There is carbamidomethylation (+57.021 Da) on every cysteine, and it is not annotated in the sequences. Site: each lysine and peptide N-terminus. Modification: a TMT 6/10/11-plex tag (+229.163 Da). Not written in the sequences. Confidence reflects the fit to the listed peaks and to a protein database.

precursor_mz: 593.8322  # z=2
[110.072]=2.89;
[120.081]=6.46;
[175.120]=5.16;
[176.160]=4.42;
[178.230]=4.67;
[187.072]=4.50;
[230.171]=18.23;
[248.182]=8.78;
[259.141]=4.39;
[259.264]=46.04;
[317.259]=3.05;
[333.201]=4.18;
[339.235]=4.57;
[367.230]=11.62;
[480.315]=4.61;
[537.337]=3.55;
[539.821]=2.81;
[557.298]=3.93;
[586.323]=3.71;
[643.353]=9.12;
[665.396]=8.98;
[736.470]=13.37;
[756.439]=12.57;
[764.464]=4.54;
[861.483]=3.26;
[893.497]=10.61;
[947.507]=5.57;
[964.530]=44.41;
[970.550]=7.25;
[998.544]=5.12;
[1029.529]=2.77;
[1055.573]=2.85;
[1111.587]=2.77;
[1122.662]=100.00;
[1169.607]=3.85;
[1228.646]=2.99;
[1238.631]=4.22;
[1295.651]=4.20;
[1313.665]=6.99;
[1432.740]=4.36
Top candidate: HIGQVM(ox)TR (confidence 99%)
Chemical formula: C47[13C]4H88N15[15N]O14S; Error: +0.6 ppm; Protein's organism: Bacillus subtilis; Order not fixed by the main ion series: M6-T7
What each peak is: Imm-H 110.072 | y1 175.120 | whole tag 230.171 | y2-NH3 259.141 | b4^2 333.201 | a1 339.235 | b1 367.230 | b2 480.315 | b3 537.337 | y6-CH4SO 643.353 | b4 665.396 | a5 736.470 | y7-CH4SO 756.439 | b5 764.464 | b6-H2O 893.497

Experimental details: Origin (species): Bacillus subtilis PY79. Experimental condition: strain: PY79; material: mature spores; extract: high pH reversed-phase peptide fraction; fraction: 4. The proteins were cleaved with trypsin. Instrument of acquisition: Orbitrap Fusion.